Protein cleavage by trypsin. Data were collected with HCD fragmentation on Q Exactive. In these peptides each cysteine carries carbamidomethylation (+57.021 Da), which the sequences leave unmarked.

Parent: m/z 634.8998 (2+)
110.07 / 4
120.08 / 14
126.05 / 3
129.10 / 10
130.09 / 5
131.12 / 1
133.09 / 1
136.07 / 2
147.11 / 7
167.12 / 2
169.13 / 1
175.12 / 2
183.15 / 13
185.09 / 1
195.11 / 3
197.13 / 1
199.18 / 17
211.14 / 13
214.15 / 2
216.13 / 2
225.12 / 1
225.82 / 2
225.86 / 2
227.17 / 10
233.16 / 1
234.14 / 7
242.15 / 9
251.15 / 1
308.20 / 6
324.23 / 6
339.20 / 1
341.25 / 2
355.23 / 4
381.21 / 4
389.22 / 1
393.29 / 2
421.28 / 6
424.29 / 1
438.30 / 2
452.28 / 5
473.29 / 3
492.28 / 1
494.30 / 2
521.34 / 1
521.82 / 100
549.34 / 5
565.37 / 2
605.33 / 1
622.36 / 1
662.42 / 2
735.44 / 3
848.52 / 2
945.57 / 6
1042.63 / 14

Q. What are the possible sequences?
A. ILPPLLQLFSK [99%]

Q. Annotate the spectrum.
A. 120.08 = imm(F); 129.10 = y1-H2O; 130.09 = y1-NH3; 147.11 = y1; 167.12 = internal-PP-CO; 183.15 = internal-LP-CO; 195.11 = internal-PP; 199.18 = a2; 211.14 = internal-LP; 214.15 = internal-LQ-CO; 216.13 = y2-H2O; 227.17 = b2; 234.14 = y2; 242.15 = internal-LQ; 308.20 = internal-LPP; 324.23 = b3; 355.23 = internal-LLQ; 381.21 = y3; 389.22 = internal-QLF; 393.29 = a4; 421.28 = b4; 452.28 = internal-PLLQ; 473.29 = y8^2; 494.30 = y4; 521.82 = y9^2; 549.34 = internal-PPLLQ; 605.33 = y5-NH3; 622.36 = y5; 662.42 = internal-PPLLQL; 735.44 = y6; 848.52 = y7; 945.57 = y8; 1042.63 = y9